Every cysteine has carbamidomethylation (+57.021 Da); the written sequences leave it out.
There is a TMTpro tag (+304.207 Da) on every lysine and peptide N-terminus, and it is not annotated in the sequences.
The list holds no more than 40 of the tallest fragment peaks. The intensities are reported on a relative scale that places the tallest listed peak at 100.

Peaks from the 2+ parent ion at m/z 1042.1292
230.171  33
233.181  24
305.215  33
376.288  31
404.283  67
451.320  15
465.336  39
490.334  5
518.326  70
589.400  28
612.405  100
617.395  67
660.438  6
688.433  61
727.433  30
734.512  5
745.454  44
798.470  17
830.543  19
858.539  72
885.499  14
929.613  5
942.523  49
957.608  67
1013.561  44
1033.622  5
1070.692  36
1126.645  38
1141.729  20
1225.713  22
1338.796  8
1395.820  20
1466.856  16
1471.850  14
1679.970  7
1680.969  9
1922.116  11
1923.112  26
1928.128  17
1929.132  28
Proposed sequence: unidentified
Neutral mass: 2082.244 Da

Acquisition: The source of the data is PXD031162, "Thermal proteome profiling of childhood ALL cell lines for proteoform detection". Organism: Homo sapiens. Sample conditions: material: cells; health: childhood B cell precursor acute lymphoblastic leukemia; extract: soluble protein after heat treatment; fraction: 56. Proteins were proteolysed with trypsin. Setup: Q Exactive HF, HCD.